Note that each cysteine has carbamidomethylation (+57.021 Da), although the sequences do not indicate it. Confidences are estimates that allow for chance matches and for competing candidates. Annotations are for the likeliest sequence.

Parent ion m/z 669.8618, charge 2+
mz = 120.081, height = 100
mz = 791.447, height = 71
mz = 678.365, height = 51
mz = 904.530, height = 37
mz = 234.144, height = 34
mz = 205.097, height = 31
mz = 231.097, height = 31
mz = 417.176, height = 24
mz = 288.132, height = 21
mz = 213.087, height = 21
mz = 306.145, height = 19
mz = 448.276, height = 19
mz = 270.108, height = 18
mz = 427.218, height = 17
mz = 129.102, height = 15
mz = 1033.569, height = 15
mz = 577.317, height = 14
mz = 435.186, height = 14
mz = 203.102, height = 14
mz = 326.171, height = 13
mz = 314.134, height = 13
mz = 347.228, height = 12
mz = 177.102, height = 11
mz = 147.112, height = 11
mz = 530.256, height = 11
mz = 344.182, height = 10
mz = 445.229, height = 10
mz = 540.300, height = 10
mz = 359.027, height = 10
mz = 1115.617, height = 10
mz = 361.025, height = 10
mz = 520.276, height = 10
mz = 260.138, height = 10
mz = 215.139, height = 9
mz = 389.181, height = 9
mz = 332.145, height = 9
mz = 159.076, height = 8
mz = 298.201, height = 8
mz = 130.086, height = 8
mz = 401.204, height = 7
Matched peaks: 120.081: imm(F); 791.447: y7; 678.365: y6; 904.530: y8; 234.144: y2; 205.097: b2; 231.097: int(TQ[+0.9840]); 417.176: b4-H2O; 288.132: b3-H2O; 213.087: int(TQ[+0.9840]-H2O); 306.145: b3; 448.276: y4; 129.102: y1-H2O; 1033.569: y9; 577.317: y5; 435.186: b4; 203.102: int(TQ[+0.9840]-CO); 326.171: int(TQ[+0.9840]I-H2O); 314.134: int(TET-H2O); 347.228: y3; 177.102: a2; 147.112: y1; 530.256: b5-H2O; 344.182: int(TQ[+0.9840]I); 445.229: int(ITET); 215.139: int(IT); 332.145: int(TET); 159.076: int(GT); 130.086: y1-NH3; 401.204: int(GTQ[+0.9840]I)
Top hit: FGTQ[+0.9840]IITETISK (confidence 99%)
Modifications: deamidation on Q4; Elemental formula: C60H99N13O21; Monoisotopic mass: 1337.7078 Da; Share of listed intensity explained: 86%; Bonds covered: 10 of 11; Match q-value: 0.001; Source protein: Thioredoxin reductase (DASC09_046930, A0AAV5QR18); Location: 78-89; Order not fixed by the main ion series: F1-G2

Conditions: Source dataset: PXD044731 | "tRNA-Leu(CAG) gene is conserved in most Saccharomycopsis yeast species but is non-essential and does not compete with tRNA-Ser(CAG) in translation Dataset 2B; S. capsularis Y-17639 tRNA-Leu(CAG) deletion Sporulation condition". The sample was prepared from Saccharomycopsis capsularis. Sample conditions: strain: NRRL Y-17639; genotype: tRNA-Leu(CAG) deletion; material: cells; treatment: sporulation condition; medium: YM agar; time: 24 days at 25 °C. The digestion used trypsin. Measured on Q Exactive. Fragment m/z values are singly charged equivalents where a charge could be assigned, and as recorded otherwise.